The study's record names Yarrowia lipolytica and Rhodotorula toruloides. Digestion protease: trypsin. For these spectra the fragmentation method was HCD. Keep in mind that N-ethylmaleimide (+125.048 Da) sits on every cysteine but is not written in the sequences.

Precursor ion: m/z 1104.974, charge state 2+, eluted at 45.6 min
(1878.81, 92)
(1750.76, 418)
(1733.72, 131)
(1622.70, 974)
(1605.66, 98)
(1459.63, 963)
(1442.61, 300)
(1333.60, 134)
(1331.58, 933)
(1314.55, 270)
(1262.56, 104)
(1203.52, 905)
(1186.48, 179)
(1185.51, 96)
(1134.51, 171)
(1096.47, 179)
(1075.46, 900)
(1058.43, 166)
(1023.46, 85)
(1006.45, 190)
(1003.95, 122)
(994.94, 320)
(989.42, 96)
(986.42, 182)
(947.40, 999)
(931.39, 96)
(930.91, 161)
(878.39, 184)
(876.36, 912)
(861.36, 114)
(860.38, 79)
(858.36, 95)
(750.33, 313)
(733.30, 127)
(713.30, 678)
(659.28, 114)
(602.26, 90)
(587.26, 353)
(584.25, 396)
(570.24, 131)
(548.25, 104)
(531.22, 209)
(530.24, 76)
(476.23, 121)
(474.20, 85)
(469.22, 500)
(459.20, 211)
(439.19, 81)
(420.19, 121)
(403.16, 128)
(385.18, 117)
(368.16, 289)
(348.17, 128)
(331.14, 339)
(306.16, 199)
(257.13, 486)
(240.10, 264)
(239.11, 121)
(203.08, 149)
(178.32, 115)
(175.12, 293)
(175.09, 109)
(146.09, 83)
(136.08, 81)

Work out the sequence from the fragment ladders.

The precursor's neutral mass is 2207.933 Da, given m/z 1104.974 and charge 2+.

y series, read from the C-terminus, beginning at water plus a proton (19.018):
y1 175.12: +156.10 = R
y2 306.16: +131.04 = M
y3 469.22: +163.06 = Y
y4 584.25: +115.03 = D
y5 713.30: +129.05 = E
y6 876.36: +163.06 = Y
y7 947.40: +71.04 = A
y8 1075.46: +128.06 = Q
y9 1203.52: +128.06 = Q
y10 1331.58: +128.06 = Q
y11 1459.63: +128.05 = Q
y12 1622.70: +163.07 = Y
y13 1750.76: +128.06 = Q
y14 1878.81: +128.05 = Q
Step from the last y ion to MH+: 330.13 = an unread stretch

In the b series, reading runs from the N-terminus and begins at a proton (1.007):
b2 203.08: +202.07 = perhaps A + M, or D + S (order unknown)
b3 331.14: +128.06 = Q
b4 459.20: +128.06 = Q
b5 587.26: +128.06 = Q
b6 750.33: +163.07 = Y
b7 878.39: +128.06 = Q
b8 1006.45: +128.06 = Q
b9 1134.51: +128.06 = Q
b10 1262.56: +128.05 = Q
b11 1333.60: +71.04 = A

What the steps support is <202.07>QQQYQQQQAYEDYMR; they leave the rest open.

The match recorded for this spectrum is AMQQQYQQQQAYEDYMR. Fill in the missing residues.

202.07: AM, 202.078 by calculation
Whole peptide: calculated 2207.936 Da, measured 2207.933.

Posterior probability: 0.99
Ion assignments:
mz,ion
175.12,y1
306.16,y2
469.22,y3
584.25,y4
713.30,y5
876.36,y6
947.40,y7
1075.46,y8
1203.52,y9
602.26,y9²⁺
1331.58,y10
1459.63,y11
1622.70,y12
1750.76,y13
1878.81,y14
1003.95,y15²⁺
203.08,b2
331.14,b3
459.20,b4
587.26,b5
750.33,b6
878.39,b7
1006.45,b8
1134.51,b9
1262.56,b10
1333.60,b11
1058.43,y8-NH3
1185.51,y9-H2O
1186.48,y9-NH3
1314.55,y10-NH3
1442.61,y11-NH3
1605.66,y12-NH3
1733.72,y13-NH3
930.91,y14-H2O²⁺
931.39,y14-NH3²⁺
994.94,y15-H2O²⁺
570.24,b5-NH3
733.30,b6-NH3
860.38,b7-H2O
861.36,b7-NH3
989.42,b8-NH3
175.09,a2
1096.47,p-NH3²⁺
257.13,internal-QQ
385.18,internal-QQQ
420.19,internal-QQY
548.25,internal-QQQY
136.08,immonium Y